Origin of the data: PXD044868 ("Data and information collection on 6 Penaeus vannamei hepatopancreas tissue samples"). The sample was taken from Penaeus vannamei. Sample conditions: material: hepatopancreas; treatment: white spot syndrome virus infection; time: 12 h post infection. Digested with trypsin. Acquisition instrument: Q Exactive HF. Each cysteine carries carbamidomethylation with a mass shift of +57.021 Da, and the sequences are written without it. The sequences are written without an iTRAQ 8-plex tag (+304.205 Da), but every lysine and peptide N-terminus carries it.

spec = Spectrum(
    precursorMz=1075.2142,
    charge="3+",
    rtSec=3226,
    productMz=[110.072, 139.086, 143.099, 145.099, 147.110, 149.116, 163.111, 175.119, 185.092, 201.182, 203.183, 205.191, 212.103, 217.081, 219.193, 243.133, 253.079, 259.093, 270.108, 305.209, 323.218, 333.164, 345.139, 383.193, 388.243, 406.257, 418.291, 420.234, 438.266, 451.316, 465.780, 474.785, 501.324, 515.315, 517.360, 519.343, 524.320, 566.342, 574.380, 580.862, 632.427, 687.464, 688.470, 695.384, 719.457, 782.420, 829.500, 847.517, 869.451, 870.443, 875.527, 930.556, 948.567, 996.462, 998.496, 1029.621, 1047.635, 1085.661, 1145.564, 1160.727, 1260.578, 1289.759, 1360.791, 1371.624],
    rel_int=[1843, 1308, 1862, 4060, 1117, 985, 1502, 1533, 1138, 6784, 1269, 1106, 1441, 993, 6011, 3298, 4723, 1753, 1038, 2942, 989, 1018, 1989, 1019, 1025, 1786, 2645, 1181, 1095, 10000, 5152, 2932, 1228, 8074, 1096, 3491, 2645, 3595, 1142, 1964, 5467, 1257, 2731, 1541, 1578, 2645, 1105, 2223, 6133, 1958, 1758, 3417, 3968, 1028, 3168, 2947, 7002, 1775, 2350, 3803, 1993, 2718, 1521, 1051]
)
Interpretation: TILSQTVLEASADTTQDFESSEDK (firm, 99%)
Molecular formula: C123[13C]14H223N33[15N]2O53
Error: -1.0 ppm
Backbone bonds with an ion: 18 of 23
Protein: VWFA domain-containing protein (C7M84_014810, A0A3R7LXG5)
Location: 491-514
Peptide ends: one end was not made by the enzyme
Assignments: 217.081 is int DT | 243.133 is int LE | 305.209 is tag ion | 345.139 is int TQD | 383.193 is y4-NH3 2+ | 406.257 is b1 | 451.316 is y1 | 519.343 is b2 | 566.342 is y2 | 632.427 is b3 | 695.384 is y3 | 719.457 is b4 | 782.420 is y4 | 829.500 is b5-H2O | 847.517 is b5 | 869.451 is y5 | 930.556 is b6-H2O | 948.567 is b6 | 998.496 is y6 | 1029.621 is b7-H2O | 1047.635 is b7 | 1145.564 is y7 | 1160.727 is b8 | 1260.578 is y8 | 1289.759 is b9 | 1360.791 is b10 | 1371.624 is y9-NH3